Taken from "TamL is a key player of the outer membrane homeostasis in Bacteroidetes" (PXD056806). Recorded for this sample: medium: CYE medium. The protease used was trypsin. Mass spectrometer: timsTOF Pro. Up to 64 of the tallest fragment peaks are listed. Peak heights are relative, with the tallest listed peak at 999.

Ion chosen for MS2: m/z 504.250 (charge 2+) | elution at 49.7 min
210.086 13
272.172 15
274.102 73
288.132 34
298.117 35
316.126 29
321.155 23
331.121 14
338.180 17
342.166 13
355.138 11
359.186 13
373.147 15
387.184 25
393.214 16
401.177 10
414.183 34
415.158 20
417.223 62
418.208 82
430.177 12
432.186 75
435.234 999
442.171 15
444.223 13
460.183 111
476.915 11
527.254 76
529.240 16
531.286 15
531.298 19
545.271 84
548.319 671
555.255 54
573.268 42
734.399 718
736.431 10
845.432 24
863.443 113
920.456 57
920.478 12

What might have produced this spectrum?
  SGEWLPYR [99%]

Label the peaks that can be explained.
338.180 y2, 435.234 y3, 548.319 y4, 734.399 y5, 863.443 y6, 920.456 y7, 274.102 b3, 460.183 b4, 573.268 b5, 321.155 y2-NH3, 417.223 y3-H2O, 418.208 y3-NH3, 531.298 y4-NH3, 359.186 y5-NH3++, 845.432 y6-H2O, 442.171 b4-H2O, 555.255 b5-H2O, 432.186 a4, 545.271 a5

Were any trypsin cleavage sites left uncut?
No.

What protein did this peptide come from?
DUF3575 domain-containing protein (BKM63_15070, A0A1J7BQP0), residues 168 to 175; the same sequence is also encoded elsewhere (other genes: 1).